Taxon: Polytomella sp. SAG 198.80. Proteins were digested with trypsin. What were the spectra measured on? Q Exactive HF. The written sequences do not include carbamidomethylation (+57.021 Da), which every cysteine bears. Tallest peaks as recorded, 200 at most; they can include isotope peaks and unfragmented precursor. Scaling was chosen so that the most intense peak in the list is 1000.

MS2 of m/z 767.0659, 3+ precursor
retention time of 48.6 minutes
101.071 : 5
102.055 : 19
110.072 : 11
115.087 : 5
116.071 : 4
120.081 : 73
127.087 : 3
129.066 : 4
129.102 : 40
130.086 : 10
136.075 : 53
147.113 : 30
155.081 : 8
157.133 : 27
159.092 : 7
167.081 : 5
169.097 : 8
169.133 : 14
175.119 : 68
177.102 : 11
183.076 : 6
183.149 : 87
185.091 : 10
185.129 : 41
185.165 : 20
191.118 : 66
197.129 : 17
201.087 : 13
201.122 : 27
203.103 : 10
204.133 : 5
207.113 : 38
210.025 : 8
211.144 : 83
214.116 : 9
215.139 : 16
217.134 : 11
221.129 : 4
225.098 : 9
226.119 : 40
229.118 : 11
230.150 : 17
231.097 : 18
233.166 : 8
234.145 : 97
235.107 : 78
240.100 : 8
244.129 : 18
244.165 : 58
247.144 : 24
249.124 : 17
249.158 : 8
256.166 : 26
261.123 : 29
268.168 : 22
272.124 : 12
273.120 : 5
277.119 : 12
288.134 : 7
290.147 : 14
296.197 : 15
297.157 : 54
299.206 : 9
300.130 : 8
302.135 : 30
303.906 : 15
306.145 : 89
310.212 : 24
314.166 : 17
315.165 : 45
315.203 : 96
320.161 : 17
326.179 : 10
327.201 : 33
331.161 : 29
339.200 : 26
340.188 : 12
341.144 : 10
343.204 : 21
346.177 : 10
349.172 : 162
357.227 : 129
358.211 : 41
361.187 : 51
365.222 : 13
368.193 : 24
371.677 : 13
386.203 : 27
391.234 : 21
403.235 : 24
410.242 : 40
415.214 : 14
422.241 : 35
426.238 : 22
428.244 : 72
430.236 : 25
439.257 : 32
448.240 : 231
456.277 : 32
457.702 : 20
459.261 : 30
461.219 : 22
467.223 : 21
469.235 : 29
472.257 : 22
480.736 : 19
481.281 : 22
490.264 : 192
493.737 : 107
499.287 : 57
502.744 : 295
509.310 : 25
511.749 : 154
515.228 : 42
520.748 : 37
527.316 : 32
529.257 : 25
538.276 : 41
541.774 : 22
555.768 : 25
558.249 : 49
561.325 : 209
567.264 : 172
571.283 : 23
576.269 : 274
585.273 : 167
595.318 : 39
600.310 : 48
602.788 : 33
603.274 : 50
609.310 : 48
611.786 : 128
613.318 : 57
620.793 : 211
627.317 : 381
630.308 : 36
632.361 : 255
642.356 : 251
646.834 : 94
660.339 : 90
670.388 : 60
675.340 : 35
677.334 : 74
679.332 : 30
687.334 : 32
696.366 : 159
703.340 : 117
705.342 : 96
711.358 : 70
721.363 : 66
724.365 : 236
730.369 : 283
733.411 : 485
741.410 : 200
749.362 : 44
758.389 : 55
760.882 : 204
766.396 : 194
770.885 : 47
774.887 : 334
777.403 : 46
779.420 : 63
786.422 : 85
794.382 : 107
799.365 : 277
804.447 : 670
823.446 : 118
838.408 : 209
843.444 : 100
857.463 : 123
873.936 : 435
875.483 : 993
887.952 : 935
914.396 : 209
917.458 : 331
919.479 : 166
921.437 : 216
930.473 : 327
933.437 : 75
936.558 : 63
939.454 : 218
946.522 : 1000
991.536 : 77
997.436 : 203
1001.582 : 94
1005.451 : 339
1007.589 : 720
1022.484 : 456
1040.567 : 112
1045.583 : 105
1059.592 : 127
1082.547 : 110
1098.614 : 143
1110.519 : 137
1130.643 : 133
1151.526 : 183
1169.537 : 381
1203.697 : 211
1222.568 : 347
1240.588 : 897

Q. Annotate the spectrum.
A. y1 (147.113); y2 (234.145); y3 (349.172); y4 (448.240); y5 (561.325); y6 (632.361); y7 (733.411); y8 (804.447); y9 (875.483); y10 (946.522); y11 (1059.592); y12 (1130.643); b3 (320.161); b5 (595.318); b6 (724.365); b7 (838.408); b8 (939.454); b9^2+ (520.748); b10 (1169.537); b10^2+ (585.273); b11 (1240.588); b11^2+ (620.793); b12^2+ (677.334); y1-H2O (129.102); y1-NH3 (130.086); y3-H2O (331.161); y4-H2O (430.236); y9-H2O (857.463); b8-H2O (921.437); b9-H2O (1022.484); b9-H2O^2+ (511.749); b10-H2O (1151.526); b10-H2O^2+ (576.269); b11-H2O (1222.568); b11-H2O^2+ (611.786); b15-H2O^2+ (774.887); a2 (191.118); a6 (696.366); int AL-CO (157.133); int EA-H2O (183.076); int TT-H2O (185.091); int AL (185.129); int EA (201.087); int TT (203.103); int AAA (214.116); int FT-CO (221.129); int AAT-H2O (226.119); int TK (230.150); int TE (231.097); int AAT (244.129); int FT (249.124); int ALA (256.166); int FE (277.119); int TEA (302.135); int AAAT (315.165); int ALAA (327.201); immonium E (102.055); immonium F (120.081)

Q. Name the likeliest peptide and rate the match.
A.
#1 AFTKFENTTEALAAATALVDSK 99%